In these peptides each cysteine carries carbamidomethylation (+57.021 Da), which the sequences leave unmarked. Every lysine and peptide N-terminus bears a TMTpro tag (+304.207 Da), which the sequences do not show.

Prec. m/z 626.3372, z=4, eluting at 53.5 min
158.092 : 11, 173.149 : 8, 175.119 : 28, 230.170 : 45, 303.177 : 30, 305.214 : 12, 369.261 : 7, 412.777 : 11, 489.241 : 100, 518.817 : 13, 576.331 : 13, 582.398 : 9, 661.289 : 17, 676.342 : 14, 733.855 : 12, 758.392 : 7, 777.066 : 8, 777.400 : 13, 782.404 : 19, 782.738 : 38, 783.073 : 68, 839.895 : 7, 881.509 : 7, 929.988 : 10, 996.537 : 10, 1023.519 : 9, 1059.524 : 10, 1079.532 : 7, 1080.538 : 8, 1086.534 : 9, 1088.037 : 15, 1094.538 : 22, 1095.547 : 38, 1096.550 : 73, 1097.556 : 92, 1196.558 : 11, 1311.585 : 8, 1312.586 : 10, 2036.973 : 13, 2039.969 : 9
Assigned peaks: [(158.092, "y1-NH3"), (175.119, "y1"), (303.177, "y3"), (305.214, "cleaved tag"), (369.261, "b1++"), (412.777, "b2++"), (489.241, "y5"), (518.817, "b4++"), (576.331, "b5++"), (661.289, "y7"), (676.342, "y10++"), (733.855, "y11++"), (839.895, "y13++")]
Possible sequences:
1. KSPDDEEKGDGEAGR (99%)
PTMs: only the fixed ones
Bonds covered: 8 of 14
Protein's organism: Homo sapiens
Order taken from the database: P3-D4, E6-K8, G9-D10, G11-E12, A13-G14

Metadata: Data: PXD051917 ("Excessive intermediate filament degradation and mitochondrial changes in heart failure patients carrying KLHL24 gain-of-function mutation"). The sample comes from Homo sapiens. Peptides were produced with trypsin as the protease. Run on Orbitrap Exploris 480, fragmented with HCD.